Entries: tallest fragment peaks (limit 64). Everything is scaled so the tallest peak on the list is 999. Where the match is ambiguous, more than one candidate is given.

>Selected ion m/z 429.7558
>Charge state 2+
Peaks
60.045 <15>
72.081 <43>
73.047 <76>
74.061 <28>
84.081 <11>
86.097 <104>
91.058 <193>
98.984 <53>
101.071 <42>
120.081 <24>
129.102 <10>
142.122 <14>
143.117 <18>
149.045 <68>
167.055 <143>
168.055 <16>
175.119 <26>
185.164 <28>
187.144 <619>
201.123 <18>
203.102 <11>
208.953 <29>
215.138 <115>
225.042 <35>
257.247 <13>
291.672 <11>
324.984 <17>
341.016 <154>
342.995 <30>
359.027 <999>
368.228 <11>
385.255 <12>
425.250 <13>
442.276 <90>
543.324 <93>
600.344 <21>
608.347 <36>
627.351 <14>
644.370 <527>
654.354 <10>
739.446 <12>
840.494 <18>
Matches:
  TITTGPIR, probability 99%
Modified residues: none; Chemical formula: C37H67N11O12; Monoisotopic mass: 857.4971 Da; Matched intensity: 44%; Neutral mass: 857.497 Da; Residues the ladder does not order: T1-I2, P6-I7
Peak assignments:
y1 +R	175.119
y3 +PI	385.255
y4 +G	442.276
y5 +T	543.324
y6 +T	644.370
b2 +TI	215.138
y3-NH3	368.228
y4-NH3	425.250
y6-NH3	627.351
y7-H2O	739.446
a1	74.061
a2	187.144
internal TT	203.102
immonium L/I	86.097

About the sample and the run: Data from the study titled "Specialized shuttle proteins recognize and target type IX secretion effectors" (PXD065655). The biological source of the sample is Flavobacterium johnsoniae. Sample conditions: strain: CJ1827 (streptomycin-resistant derivative of ATCC 17061); material: cell lysate; medium: Casitone Yeast Extract (CYE); extract: anti-GFP co-immunoprecipitation after DSSO cross-linking. The proteins had been digested by trypsin. The instrument used was Q Exactive Plus. Multiply charged fragments may be listed at their singly charged m/z, since the data were charge-deconvoluted.